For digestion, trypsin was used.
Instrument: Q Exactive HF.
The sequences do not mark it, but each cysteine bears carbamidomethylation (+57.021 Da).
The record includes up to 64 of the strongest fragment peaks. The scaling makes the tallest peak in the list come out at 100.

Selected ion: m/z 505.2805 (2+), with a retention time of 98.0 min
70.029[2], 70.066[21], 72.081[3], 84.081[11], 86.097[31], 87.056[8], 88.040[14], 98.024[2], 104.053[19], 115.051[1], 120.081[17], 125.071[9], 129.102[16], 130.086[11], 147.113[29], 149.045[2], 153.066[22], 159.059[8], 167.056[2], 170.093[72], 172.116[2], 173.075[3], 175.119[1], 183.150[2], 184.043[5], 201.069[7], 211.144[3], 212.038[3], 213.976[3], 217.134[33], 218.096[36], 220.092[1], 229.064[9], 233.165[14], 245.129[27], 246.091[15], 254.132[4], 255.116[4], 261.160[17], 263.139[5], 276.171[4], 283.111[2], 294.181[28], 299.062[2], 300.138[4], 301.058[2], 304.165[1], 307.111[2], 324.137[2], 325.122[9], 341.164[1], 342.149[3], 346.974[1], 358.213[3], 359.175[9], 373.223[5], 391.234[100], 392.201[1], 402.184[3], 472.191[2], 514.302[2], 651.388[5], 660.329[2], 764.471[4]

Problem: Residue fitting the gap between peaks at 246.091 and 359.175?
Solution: Measured gap 113.084 versus residue mass 113.084: a match to leucine or isoleucine (L/I).

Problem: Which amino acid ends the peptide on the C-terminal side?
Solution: It is lysine (K).

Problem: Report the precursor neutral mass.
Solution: The neutral mass is 1008.546 Da, from (m/z − 1.00728) × 2.

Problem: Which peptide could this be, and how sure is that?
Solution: NMLFIPFK (high, 98%)

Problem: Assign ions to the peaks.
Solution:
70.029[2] [none], 70.066[21] [immonium P], 72.081[3] [none], 84.081[11] [immonium K-NH3], 86.097[31] [immonium L/I], 87.056[8] [a1], 88.040[14] [none], 98.024[2] [none], 104.053[19] [immonium M], 115.051[1] [none], 120.081[17] [immonium F], 125.071[9] [none], 129.102[16] [y1-H2O], 130.086[11] [y1-NH3], 147.113[29] [y1], 149.045[2] [none], 153.066[22] [none], 159.059[8] [none], 167.056[2] [none], 170.093[72] [none], 172.116[2] [none], 173.075[3] [none], 175.119[1] [none], 183.150[2] [int(IP-CO)], 184.043[5] [none], 201.069[7] [none], 211.144[3] [int(IP)], 212.038[3] [none], 213.976[3] [none], 217.134[33] [int(PF-CO)], 218.096[36] [a2], 220.092[1] [none], 229.064[9] [b2-NH3], 233.165[14] [int(LF-CO)], 245.129[27] [int(PF)], 246.091[15] [b2], 254.132[4] [none], 255.116[4] [none], 261.160[17] [int(LF)], 263.139[5] [none], 276.171[4] [y2-H2O], 283.111[2] [none], 294.181[28] [y2], 299.062[2] [none], 300.138[4] [none], 301.058[2] [none], 304.165[1] [none], 307.111[2] [none], 324.137[2] [none], 325.122[9] [none], 341.164[1] [b3-H2O], 342.149[3] [b3-NH3], 346.974[1] [none], 358.213[3] [int(FIP)], 359.175[9] [b3], 373.223[5] [y3-H2O], 391.234[100] [y3], 392.201[1] [int(MLF)], 402.184[3] [none], 472.191[2] [none], 514.302[2] [none], 651.388[5] [y5], 660.329[2] [none], 764.471[4] [y6]